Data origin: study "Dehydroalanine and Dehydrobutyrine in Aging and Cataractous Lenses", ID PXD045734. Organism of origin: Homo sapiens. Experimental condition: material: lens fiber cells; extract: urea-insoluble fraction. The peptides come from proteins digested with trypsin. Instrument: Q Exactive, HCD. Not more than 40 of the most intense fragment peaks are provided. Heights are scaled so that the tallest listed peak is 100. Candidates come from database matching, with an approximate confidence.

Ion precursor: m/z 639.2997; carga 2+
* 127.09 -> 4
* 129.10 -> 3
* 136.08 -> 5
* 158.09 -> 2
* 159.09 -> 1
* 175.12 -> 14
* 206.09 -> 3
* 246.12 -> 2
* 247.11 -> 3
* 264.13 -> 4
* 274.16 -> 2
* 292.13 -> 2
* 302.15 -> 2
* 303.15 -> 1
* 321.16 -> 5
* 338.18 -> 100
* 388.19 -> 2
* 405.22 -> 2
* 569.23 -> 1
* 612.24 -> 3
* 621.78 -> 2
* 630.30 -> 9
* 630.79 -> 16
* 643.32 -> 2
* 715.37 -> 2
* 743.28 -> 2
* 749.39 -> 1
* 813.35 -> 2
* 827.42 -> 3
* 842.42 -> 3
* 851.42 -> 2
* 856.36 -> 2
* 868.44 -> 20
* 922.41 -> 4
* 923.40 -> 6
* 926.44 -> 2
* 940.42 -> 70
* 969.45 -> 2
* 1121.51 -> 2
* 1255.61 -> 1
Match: QYLLMPGDYR, carrying a sodium ion in place of a proton (+21.982 Da) at an undetermined site (less likely)
Neutral mass: 1276.585 Da
Fragment assignments:
immonium Y	136.08
y(1)-NH3	158.09
y(1)	175.12
a(2)	264.13
b(2)	292.13
y(2)-NH3	321.16
y(2)	338.18
b(3)-NH3	388.19
b(3)	405.22
y(5)-NH3	612.24
precursor-H2O 2+	630.30
precursor-NH3 2+	630.79
y(6)-NH3	743.28
y(7)-NH3	856.36
b(8)-H2O	922.41
b(8)-NH3	923.40
b(8)	940.42
y(8)-NH3	969.45